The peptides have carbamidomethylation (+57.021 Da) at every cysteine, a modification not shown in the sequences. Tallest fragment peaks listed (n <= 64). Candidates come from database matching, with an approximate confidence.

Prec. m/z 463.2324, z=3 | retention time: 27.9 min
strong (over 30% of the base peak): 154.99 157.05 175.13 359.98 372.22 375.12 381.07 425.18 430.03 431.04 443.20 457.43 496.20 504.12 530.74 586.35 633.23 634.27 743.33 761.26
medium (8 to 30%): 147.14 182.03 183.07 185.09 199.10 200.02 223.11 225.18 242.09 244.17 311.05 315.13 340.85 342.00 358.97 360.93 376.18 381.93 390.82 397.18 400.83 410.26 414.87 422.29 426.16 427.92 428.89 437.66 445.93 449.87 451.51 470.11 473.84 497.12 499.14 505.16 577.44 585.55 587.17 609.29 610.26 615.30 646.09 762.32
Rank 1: QAQDAIKEEAER
Confidence in the match: confident
Modifications: none
Molecular formula: C56H94N18O23
Calculated mass: 1386.6739 Da
Explained intensity: 45%
Backbone bonds with an ion: 8 of 11
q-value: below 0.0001
From protein: Small ribosomal subunit protein uS2 (rpsB, D6GRX9)
Protein positions: 76-87
Order taken from the database: Q1-A2, D4-A5, A10-E11
Fragment assignments: 157.05 is y1-H2O, 175.13 is y1, 182.03 is b2-H2O, 183.07 is b2-NH3, 200.02 is b2, 311.05 is b3-NH3, 375.12 is y3, 376.18 is y3 iso1, 381.07 is y6 2+, 437.66 is y7 2+, 443.20 is b4 or b8 2+, 457.43 is prec-H2O 3+, 496.20 is b5-H2O, 497.12 is b5-H2O iso1, 504.12 is y4, 505.16 is y4 iso1, 530.74 is y9 2+, 633.23 is y5, 634.27 is y5 iso1, 761.26 is y6, 762.32 is y6 iso1

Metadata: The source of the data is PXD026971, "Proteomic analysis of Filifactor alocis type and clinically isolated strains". Origin (species): Filifactor alocis. Digested with trypsin. Spectra were recorded on Orbitrap Fusion using HCD fragmentation. MS2 resolution: low (0.5 m/z tolerance).